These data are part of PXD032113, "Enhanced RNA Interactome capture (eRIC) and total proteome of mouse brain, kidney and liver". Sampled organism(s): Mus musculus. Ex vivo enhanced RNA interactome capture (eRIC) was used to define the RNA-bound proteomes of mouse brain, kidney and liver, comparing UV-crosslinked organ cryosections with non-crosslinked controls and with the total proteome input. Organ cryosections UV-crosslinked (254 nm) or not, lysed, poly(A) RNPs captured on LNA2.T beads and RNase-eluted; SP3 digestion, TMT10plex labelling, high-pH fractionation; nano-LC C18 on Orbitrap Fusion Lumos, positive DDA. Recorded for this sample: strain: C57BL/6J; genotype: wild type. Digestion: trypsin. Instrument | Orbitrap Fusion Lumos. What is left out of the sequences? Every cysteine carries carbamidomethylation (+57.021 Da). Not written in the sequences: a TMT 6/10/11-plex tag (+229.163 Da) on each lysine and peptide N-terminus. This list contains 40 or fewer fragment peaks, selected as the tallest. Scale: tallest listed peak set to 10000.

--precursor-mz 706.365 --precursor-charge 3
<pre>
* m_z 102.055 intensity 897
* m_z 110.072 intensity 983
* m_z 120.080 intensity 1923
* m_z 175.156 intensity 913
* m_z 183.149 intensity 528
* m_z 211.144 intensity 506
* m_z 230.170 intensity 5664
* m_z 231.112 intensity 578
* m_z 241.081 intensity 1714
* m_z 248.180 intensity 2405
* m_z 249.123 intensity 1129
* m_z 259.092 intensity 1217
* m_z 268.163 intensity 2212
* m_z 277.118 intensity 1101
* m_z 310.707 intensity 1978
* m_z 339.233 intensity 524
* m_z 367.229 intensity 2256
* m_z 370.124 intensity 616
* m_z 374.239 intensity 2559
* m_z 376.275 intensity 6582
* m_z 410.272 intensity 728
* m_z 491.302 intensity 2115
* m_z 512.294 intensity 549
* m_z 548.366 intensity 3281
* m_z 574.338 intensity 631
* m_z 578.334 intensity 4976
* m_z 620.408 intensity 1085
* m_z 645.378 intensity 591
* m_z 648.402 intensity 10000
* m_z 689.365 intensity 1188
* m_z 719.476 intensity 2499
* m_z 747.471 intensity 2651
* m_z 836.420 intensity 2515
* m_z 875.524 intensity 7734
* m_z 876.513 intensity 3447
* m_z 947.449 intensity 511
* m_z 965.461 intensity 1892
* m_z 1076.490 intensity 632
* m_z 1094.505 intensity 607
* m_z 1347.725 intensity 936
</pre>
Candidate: HAPLVEFEEEESDK
Probability: 99%
Calculated monoisotopic mass: 2116.0730 Da; Cleavages seen: 11 of 13; Source protein: Methylcrotonoyl-CoA carboxylase subunit alpha, mitochondrial (Mccc1, Q99MR8); Location: 704-717; Organism: Mus musculus; Residues the ladder does not order: A2-P3
Fragment ions: b4 at 648.402, y1 at 376.275, tag ion at 230.170, y3 at 578.334, b6 at 876.513, b5 at 747.471, b5^2 at 374.239, y5 at 836.420, a5 at 719.476, b1 at 367.229, b3^2 at 268.163, y2 at 491.302, immonium F at 120.080, y6 at 965.461, int. EE-18 at 241.081, int. EE at 259.092, y4-18 at 689.365, int. EF-28 at 249.123, int. EF at 277.118, a4 at 620.408, immonium H at 110.072, immonium E at 102.055, a2 at 410.272, y7-18 at 1076.490, y7 at 1094.505, b7^2 at 512.294, int. PL-28 at 183.149, a1 at 339.233, y6-18 at 947.449, int. PL at 211.144